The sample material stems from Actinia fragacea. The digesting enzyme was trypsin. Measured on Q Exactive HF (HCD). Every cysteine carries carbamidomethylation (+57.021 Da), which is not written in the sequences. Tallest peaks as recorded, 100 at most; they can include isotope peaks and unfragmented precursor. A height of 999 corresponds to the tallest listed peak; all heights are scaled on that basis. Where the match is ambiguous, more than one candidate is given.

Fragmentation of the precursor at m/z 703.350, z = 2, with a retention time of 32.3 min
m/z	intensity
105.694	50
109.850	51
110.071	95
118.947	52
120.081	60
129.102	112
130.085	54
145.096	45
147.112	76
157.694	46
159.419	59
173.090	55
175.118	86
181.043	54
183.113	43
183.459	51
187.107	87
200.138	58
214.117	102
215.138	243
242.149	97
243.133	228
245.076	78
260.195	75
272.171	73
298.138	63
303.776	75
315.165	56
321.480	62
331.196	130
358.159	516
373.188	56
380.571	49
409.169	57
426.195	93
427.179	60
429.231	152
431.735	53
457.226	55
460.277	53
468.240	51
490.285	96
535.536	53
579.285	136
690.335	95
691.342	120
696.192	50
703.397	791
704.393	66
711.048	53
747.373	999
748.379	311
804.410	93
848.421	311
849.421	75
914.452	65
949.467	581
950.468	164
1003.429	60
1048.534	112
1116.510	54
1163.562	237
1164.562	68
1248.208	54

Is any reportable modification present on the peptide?
None to report.

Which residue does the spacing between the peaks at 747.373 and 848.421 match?
The residue matching the gap of 101.048 is threonine (T), residue mass 101.048.

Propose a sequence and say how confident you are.
LEDVTTPAPYSGR, 99%

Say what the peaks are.
- 175.118: y1
- 215.138: a2
- 243.133: b2
- 245.076: int ED
- 358.159: b3
- 429.231: a4
- 457.226: b4
- 579.285: y5
- 747.373: y7
- 748.379: y7 isotope
- 848.421: y8
- 849.421: y8 isotope
- 949.467: y9
- 950.468: y9 isotope
- 1048.534: y10
- 1163.562: y11
- 1164.562: y11 isotope

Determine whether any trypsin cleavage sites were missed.
The peptide contains none.

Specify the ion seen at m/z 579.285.
The ion at m/z 579.285 is y5, corresponding to the last 5 residues (PYSGR), charge 1+.

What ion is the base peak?
The ion y7 gives the peak at m/z 747.373; it corresponds to the last 7 residues (PAPYSGR), charge 1+.

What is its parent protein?
Scavenger receptor cysteine-rich type 1 protein M130-like (LOC116306028, A0A6P8IWY9, Actinia tenebrosa), residues 706 to 718; number of other genes with the same peptide: 3.